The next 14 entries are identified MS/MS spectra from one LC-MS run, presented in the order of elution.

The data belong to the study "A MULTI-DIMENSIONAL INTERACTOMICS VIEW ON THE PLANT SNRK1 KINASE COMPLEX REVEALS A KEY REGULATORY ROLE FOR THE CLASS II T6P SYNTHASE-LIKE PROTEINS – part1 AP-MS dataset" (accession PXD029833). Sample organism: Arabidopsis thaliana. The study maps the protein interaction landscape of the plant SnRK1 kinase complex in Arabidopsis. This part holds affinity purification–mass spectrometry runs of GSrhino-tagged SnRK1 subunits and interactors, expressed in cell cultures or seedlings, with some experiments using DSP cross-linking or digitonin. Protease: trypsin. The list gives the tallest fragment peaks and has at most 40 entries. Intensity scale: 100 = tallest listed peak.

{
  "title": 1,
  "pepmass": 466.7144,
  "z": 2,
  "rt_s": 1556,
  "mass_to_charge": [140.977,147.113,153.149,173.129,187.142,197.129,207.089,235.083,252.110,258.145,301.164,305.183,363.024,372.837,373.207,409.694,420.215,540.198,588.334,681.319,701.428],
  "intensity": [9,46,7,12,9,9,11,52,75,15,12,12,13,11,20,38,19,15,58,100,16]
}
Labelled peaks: 147.113 is y(1) +K | 305.183 is y(3) +GT | 420.215 is y(4) +D | 681.319 is y(6) +FN | 409.694 is y(7)++ +H | 252.110 is b(2) +NH | 235.083 is b(2)-NH3
Possible identities: {"NHFNDGTK": "secure, 99%"}
Precursor error: -0.6 ppm
Backbone bonds with an ion: 5 of 7
Neutral mass: 931.414 Da

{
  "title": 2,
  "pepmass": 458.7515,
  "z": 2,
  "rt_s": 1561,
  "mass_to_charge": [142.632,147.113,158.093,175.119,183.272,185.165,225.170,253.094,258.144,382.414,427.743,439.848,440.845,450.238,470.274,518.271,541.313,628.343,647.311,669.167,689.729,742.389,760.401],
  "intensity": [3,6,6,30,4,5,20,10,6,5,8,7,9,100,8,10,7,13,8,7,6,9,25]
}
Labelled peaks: 175.119 is y(1) +R | 518.271 is y(5) | 647.311 is y(6) +E | 760.401 is y(7) +L | 470.274 is b(4) | 541.313 is b(5) +A | 628.343 is b(6) +S | 742.389 is b(7) +N | 158.093 is y(1)-NH3 | 450.238 is precursor-NH3++
Possible identities: {"RLEAASNR": "secure, 99%"}
Precursor error: -0.2 ppm
Backbone bonds with an ion: 7 of 7
Neutral mass: 915.488 Da

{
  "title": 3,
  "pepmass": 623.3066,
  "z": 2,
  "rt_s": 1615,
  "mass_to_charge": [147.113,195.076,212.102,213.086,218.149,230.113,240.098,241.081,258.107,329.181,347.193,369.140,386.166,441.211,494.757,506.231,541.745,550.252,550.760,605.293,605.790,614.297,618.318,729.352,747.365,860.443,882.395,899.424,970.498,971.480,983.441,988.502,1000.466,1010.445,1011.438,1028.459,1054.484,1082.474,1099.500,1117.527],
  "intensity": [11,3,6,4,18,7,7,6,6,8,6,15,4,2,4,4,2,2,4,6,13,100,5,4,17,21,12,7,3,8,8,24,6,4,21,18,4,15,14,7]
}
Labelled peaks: 147.113 is y(1) +K | 218.149 is y(2) +A | 347.193 is y(3) +E | 618.318 is y(5) +RD | 747.365 is y(6) +E | 860.443 is y(7) +I | 988.502 is y(8) +Q | 494.757 is y(8)++ | 1117.527 is y(9) +E | 258.107 is b(2) +QE | 386.166 is b(3) +Q | 899.424 is b(7) | 1028.459 is b(8) +E | 1099.500 is b(9) +A | 550.252 is b(9)++ | 329.181 is y(3)-H2O | 729.352 is y(6)-H2O | 970.498 is y(8)-H2O | 971.480 is y(8)-NH3 | 550.760 is y(9)-NH3++ | 240.098 is b(2)-H2O | 241.081 is b(2)-NH3 | 369.140 is b(3)-NH3 | 882.395 is b(7)-NH3 | 441.211 is b(7)-H2O++ | 1010.445 is b(8)-H2O | 1011.438 is b(8)-NH3 | 506.231 is b(8)-NH3++ | 1082.474 is b(9)-NH3 | 541.745 is b(9)-NH3++ | 230.113 is a(2) | 1000.466 is a(8) | 614.297 is precursor-H2O++
Possible identities: {"QEQIERDEAK": "secure, 99%"}
Precursor error: -0.8 ppm
Backbone bonds with an ion: 8 of 9
Protein: FCS-Like Zinc finger 1 (FLZ1, Q9FGQ9)
Neutral mass: 1244.599 Da

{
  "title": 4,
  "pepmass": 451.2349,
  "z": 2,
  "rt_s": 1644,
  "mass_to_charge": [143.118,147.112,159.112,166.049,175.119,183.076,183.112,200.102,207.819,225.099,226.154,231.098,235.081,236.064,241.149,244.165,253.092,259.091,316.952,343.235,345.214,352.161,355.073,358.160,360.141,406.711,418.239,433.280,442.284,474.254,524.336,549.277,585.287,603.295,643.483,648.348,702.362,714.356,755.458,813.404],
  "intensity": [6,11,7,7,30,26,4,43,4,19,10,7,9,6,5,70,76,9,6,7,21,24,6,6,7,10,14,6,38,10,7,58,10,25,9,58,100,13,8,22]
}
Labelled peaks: 147.112 is y(1) +K | 244.165 is y(2) +P | 345.214 is y(3) +T | 474.254 is y(4) +E | 603.295 is y(5) +E | 702.362 is y(6) +V | 200.102 is b(2) +AQ | 226.154 is y(2)-H2O | 585.287 is y(5)-H2O | 813.404 is y(7)-NH3 | 406.711 is y(7)-H2O++ | 183.076 is b(2)-NH3 | 231.098 is internal ET | 259.091 is internal EE | 358.160 is internal VEE | 360.141 is internal EET
Possible identities: {"AQVEETPK": "secure, 99%"}
Precursor error: -0.0 ppm
Backbone bonds with an ion: 6 of 7
Neutral mass: 900.455 Da
Probably mixed in: DHVMAATR [z=2] - 175.119 is y(1) | 253.092 is b(2) | 352.161 is b(3) | 418.239 is y(4) | 549.277 is y(5) | 648.348 is y(6)

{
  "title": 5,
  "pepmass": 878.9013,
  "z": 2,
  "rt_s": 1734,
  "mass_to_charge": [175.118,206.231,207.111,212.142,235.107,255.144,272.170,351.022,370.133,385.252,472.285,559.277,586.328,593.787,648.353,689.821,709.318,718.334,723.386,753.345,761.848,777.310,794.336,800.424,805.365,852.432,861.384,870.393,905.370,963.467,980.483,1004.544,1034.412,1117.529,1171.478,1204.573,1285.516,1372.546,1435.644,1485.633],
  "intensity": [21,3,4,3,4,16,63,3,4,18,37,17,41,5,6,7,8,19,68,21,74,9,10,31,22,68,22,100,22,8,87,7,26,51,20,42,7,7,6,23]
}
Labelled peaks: 175.118 is y(1) +R | 272.170 is y(2) +P | 385.252 is y(3) +L | 472.285 is y(4) +S | 586.328 is y(5) +N | 723.386 is y(6) +H | 852.432 is y(7) +E | 980.483 is y(8) +Q | 1117.529 is y(9) +H | 559.277 is y(9)++ | 1204.573 is y(10) +S | 689.821 is y(12)++ +SS | 1435.644 is y(13) +G | 718.334 is y(13)++ | 761.848 is y(14)++ +S | 805.365 is y(15)++ +S | 235.107 is b(2) +FS | 777.310 is b(8) | 905.370 is b(9) +Q | 1034.412 is b(10) +E | 1171.478 is b(11) +H | 1285.516 is b(12) +N | 1372.546 is b(13) +S | 1485.633 is b(14) +L | 255.144 is y(2)-NH3 | 963.467 is y(8)-NH3 | 593.787 is y(10)-H2O++ | 753.345 is y(14)-NH3++ | 207.111 is a(2) | 870.393 is precursor-NH3++
Possible identities: {"FSSGSSSHQEHNSLPR": "secure, 99%"}
Precursor error: -2.5 ppm
Backbone bonds with an ion: 14 of 15
Neutral mass: 1755.788 Da

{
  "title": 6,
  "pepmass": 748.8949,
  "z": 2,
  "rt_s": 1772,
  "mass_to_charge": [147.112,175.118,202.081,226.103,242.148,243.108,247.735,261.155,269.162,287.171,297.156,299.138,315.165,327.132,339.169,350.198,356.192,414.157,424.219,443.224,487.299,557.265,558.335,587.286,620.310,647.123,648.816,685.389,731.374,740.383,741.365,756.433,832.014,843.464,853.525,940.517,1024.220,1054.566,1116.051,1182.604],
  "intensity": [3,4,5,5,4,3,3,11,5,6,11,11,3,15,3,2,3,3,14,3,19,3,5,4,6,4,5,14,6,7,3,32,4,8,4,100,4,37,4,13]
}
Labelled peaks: 147.112 is y(1) +K | 487.299 is y(4) +PSR | 558.335 is y(5) +A | 756.433 is y(7) +PT | 843.464 is y(8) +S | 940.517 is y(9) +P | 1054.566 is y(10) +N | 1182.604 is y(11) +Q | 202.081 is b(3) +GGS | 315.165 is b(4) +L | 443.224 is b(5) +Q | 557.265 is b(6) +N | 297.156 is b(4)-H2O | 287.171 is a(4) | 740.383 is precursor-NH3++ | 242.148 is internal LQ | 243.108 is internal QN | 356.192 is internal LQN
Possible identities: {"GGSLQNPSPTAPSRK": "secure, 99%"}
Precursor error: +0.6 ppm
Backbone bonds with an ion: 9 of 14
Neutral mass: 1495.775 Da

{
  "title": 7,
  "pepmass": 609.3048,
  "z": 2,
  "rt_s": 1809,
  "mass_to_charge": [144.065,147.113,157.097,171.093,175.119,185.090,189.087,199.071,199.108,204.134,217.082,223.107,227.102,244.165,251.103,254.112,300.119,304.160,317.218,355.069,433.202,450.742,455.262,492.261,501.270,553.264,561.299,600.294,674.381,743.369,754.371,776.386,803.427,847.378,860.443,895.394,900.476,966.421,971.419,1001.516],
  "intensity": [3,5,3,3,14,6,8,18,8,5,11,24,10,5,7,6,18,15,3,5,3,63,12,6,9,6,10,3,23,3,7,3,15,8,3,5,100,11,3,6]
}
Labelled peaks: 175.119 is y(1) +R | 304.160 is y(2) +E | 433.202 is y(3) +E | 561.299 is y(4) +K | 674.381 is y(5) +L | 803.427 is y(6) +E | 900.476 is y(7) +P | 450.742 is y(7)++ | 1001.516 is y(8) +T | 501.270 is y(8)++ | 217.082 is b(2) +DT | 492.261 is y(8)-H2O++ | 199.071 is b(2)-H2O | 300.119 is b(3)-H2O | 189.087 is a(2) | 600.294 is precursor-H2O++ | 199.108 is internal TP | 227.102 is internal PE
Possible identities: {"DTTPELKEER": "secure, 99%"}
Precursor error: +1.2 ppm
Backbone bonds with an ion: 8 of 9
Neutral mass: 1216.595 Da

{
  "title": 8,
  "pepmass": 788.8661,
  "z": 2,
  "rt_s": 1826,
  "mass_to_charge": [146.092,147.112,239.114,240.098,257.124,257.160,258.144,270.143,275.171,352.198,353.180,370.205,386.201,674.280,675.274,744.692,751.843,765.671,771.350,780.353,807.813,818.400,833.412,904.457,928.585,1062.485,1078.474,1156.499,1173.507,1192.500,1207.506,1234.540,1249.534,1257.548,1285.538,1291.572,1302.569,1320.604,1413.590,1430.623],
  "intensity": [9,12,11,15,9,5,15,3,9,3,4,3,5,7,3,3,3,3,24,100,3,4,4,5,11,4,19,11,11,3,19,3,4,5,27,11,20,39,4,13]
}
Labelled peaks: 147.112 is y(1) +K | 275.171 is y(2) +Q | 818.400 is y(6) | 1078.474 is y(8) +ME | 1207.506 is y(9) +E | 1320.604 is y(10) +L | 257.124 is b(2) +QQ | 370.205 is b(3) +L | 1173.507 is b(9) | 1302.569 is b(10) +E | 1430.623 is b(11) +Q | 257.160 is y(2)-H2O | 258.144 is y(2)-NH3 | 386.201 is y(3)-H2O | 239.114 is b(2)-H2O | 240.098 is b(2)-NH3 | 352.198 is b(3)-H2O | 353.180 is b(3)-NH3 | 1156.499 is b(9)-NH3 | 1285.538 is b(10)-NH3 | 1413.590 is b(11)-NH3 | 780.353 is precursor-NH3++
Possible identities: {"QQLEMEREEEQK": "secure, 99%"}
Precursor error: -1.4 ppm
Backbone bonds with an ion: 7 of 11
Neutral mass: 1575.718 Da

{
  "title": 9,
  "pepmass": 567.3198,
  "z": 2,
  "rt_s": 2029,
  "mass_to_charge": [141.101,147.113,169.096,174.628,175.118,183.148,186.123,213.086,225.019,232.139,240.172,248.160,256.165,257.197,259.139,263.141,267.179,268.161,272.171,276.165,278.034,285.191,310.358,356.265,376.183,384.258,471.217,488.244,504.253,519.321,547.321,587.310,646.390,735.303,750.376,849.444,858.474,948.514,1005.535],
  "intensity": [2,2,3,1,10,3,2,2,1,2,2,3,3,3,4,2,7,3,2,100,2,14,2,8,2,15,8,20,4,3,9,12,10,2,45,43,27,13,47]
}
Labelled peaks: 175.118 is y(1) +R | 276.165 is y(2) +T | 488.244 is y(4) +PD | 587.310 is y(5) +V | 750.376 is y(6) +Y | 849.444 is y(7) +V | 948.514 is y(8) +V | 1005.535 is y(9) +G | 186.123 is b(2) +KG | 285.191 is b(3) +V | 384.258 is b(4) +V | 547.321 is b(5) +Y | 646.390 is b(6) +V | 858.474 is b(8) +PD | 259.139 is y(2)-NH3 | 471.217 is y(4)-NH3 | 169.096 is b(2)-NH3 | 267.179 is b(3)-H2O | 268.161 is b(3)-NH3 | 257.197 is a(3) | 356.265 is a(4) | 213.086 is internal PD | 256.165 is internal GVV | 263.141 is internal VY
Possible identities: {"KGVVYVPDTR": "secure, 99%"}
Precursor error: +0.9 ppm
Backbone bonds with an ion: 8 of 9
Neutral mass: 1132.625 Da

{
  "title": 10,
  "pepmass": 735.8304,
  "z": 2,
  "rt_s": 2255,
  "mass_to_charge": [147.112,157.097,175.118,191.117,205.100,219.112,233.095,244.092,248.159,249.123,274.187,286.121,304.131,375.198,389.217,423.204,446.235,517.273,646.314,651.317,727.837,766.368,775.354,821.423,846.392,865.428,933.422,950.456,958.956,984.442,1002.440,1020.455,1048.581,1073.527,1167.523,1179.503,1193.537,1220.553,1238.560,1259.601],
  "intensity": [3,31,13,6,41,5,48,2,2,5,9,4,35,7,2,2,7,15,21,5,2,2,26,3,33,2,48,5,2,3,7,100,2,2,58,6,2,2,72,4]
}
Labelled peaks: 175.118 is y(1) +R | 375.198 is y(3) +AE | 446.235 is y(4) +A | 517.273 is y(5) +A | 646.314 is y(6) +E | 775.354 is y(7) +E | 846.392 is y(8) +A | 933.422 is y(9) +S | 1020.455 is y(10) +S | 1167.523 is y(11) +F | 1238.560 is y(12) +A | 233.095 is b(2) +TM | 304.131 is b(3) +A | 1002.440 is y(10)-H2O | 1220.553 is y(12)-H2O | 286.121 is b(3)-H2O | 205.100 is a(2) | 191.117 is internal AF-CO | 219.112 is internal AF
Possible identities: {"TMAFSSAEEAAAER": "secure, 99%"}
Precursor error: +0.4 ppm
Backbone bonds with an ion: 11 of 13
Neutral mass: 1469.646 Da

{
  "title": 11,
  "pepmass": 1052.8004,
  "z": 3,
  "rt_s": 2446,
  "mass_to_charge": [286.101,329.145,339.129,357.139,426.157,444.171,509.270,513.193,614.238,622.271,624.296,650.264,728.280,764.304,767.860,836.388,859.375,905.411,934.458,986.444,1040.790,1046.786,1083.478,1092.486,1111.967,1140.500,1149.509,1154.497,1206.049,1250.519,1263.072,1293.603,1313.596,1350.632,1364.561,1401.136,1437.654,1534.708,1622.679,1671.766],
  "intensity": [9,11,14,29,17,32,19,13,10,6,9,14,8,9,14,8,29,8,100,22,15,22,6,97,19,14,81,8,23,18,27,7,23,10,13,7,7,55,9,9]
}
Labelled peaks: 509.270 is y(5) | 624.296 is y(6) +D | 934.458 is y(9) +PNV | 1293.603 is y(12) +PFD | 1350.632 is y(13) +G | 1437.654 is y(14) +S | 1534.708 is y(15) +P | 767.860 is y(15)++ | 1671.766 is y(16) +H | 836.388 is y(16)++ | 986.444 is y(18)++ +YH | 1092.486 is y(20)++ +PD | 1149.509 is y(21)++ +N | 1206.049 is y(22)++ +I | 1263.072 is y(23)++ +N | 1313.596 is y(24)++ +T | 286.101 is b(3) +[-17.0265]-QSS | 357.139 is b(4) +A | 444.171 is b(5) +S | 859.375 is b(9) | 1622.679 is b(15) | 1111.967 is b(21)++ | 1083.478 is y(20)-H2O++ | 1140.500 is y(21)-H2O++ | 339.129 is b(4)-H2O | 426.157 is b(5)-H2O | 513.193 is b(6)-H2O | 614.238 is b(7)-H2O | 728.280 is b(8)-H2O | 329.145 is a(4) | 1046.786 is precursor-H2O+++ | 650.264 is internal PDYHH
Possible identities: {"[-17.0265]-QSSASSTNINPDYHHPSGPFDPNVDSFGAK": "secure, 99%"}
Precursor error: -2.0 ppm
Backbone bonds with an ion: 17 of 29
Neutral mass: 3155.379 Da

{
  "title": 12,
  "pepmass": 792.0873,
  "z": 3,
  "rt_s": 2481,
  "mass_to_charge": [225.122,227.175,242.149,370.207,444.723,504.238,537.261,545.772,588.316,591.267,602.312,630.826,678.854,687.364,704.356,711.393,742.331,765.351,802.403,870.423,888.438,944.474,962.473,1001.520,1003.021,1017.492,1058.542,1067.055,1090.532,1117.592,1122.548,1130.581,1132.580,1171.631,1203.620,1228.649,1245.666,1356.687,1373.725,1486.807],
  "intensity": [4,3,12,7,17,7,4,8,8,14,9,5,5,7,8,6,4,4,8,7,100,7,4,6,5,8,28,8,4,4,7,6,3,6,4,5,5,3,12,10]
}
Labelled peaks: 504.238 is y(5) | 591.267 is y(6) +S | 704.356 is y(7) +L | 888.438 is y(9) +PS | 444.723 is y(9)++ | 1001.520 is y(10) +I | 1058.542 is y(11) +G | 1171.631 is y(12) +L | 1003.021 is y(20)++ | 1067.055 is y(21)++ +Q | 242.149 is b(2) +LQ | 370.207 is b(3) +Q | 1090.532 is b(10) | 545.772 is b(10)++ | 1203.620 is b(11) +L | 602.312 is b(11)++ | 1373.725 is b(13) +LG | 687.364 is b(13)++ | 1486.807 is b(14) +I | 870.423 is y(9)-H2O | 225.122 is b(2)-NH3 | 537.261 is b(10)-NH3++ | 1356.687 is b(13)-NH3 | 678.854 is b(13)-NH3++ | 227.175 is internal LL
Possible identities: {"LQQVQQGHGNLLGIPSLSGGNEK": "probable, 90%"}
Precursor error: -0.0 ppm
Backbone bonds with an ion: 10 of 22
Neutral mass: 2373.240 Da

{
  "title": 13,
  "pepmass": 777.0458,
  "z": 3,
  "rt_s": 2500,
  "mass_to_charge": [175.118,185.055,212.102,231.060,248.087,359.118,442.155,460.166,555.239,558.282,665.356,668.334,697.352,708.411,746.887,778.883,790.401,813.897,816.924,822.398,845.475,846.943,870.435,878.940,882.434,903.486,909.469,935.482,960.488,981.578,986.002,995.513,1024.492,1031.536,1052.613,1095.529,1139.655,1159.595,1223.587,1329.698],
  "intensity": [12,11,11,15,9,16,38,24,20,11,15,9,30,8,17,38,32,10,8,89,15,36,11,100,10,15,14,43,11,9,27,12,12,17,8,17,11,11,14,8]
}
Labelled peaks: 175.118 is y(1) +R | 558.282 is y(4) +HM[+15.9949]V | 909.469 is y(7) +HTI | 1024.492 is y(8) +D | 1095.529 is y(9) +A | 1223.587 is y(10) +Q | 697.352 is y(12)++ +GL | 778.883 is y(13)++ +Y | 822.398 is y(14)++ +S | 878.940 is y(15)++ +L | 935.482 is y(16)++ +L | 986.002 is y(17)++ +T | 231.060 is b(2) +DD | 359.118 is b(3) +Q | 460.166 is b(4) +T | 708.411 is y(6)-CH4SO | 845.475 is y(7)-CH4SO | 1031.536 is y(9)-CH4SO | 1159.595 is y(10)-CH4SO | 1329.698 is y(12)-CH4SO | 665.356 is y(12)-CH4SO++ | 746.887 is y(13)-CH4SO++ | 790.401 is y(14)-CH4SO++ | 846.943 is y(15)-CH4SO++ | 870.435 is y(15)-NH3++ | 903.486 is y(16)-CH4SO++ | 442.155 is b(4)-H2O | 555.239 is b(5)-H2O
Possible identities: {"DDQTLLSYGLQADHTIHM[+15.9949]VR": "secure, 99%"}
Precursor error: -0.5 ppm
Backbone bonds with an ion: 13 of 19
Neutral mass: 2328.116 Da

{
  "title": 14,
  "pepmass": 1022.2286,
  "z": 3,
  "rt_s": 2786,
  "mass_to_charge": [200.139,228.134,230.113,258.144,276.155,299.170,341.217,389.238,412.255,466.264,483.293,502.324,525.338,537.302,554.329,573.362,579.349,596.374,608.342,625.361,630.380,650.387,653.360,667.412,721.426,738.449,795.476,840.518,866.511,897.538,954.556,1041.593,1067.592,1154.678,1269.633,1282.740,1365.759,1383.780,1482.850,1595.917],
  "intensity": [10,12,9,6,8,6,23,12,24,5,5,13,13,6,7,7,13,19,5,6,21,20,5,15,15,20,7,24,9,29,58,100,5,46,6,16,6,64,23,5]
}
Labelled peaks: 276.155 is y(2) +EK | 389.238 is y(3) +L | 502.324 is y(4) +L | 573.362 is y(5) +A | 630.380 is y(6) +G | 840.518 is y(8) +PL | 897.538 is y(9) +G | 954.556 is y(10) +G | 1041.593 is y(11) +S | 1154.678 is y(12) +L | 1282.740 is y(13) +Q | 1383.780 is y(14) +T | 1482.850 is y(15) +V | 228.134 is b(2) +NL | 341.217 is b(3) +L | 412.255 is b(4) +A | 525.338 is b(5) +L | 596.374 is b(6) +A | 667.412 is b(7) +A | 738.449 is b(8) +A | 795.476 is b(9) +G | 866.511 is b(10) +A | 1067.592 is b(12) +NS | 258.144 is y(2)-H2O | 1365.759 is y(14)-H2O | 579.349 is b(6)-NH3 | 650.387 is b(7)-NH3 | 721.426 is b(8)-NH3 | 200.139 is a(2) | 230.113 is internal TQ
Possible identities: {"NLLALAAAGANSGGSNSLVTQLSGGPLGALLEK": "secure, 99%"}
Precursor error: +2.5 ppm
Backbone bonds with an ion: 23 of 32
Neutral mass: 3063.664 Da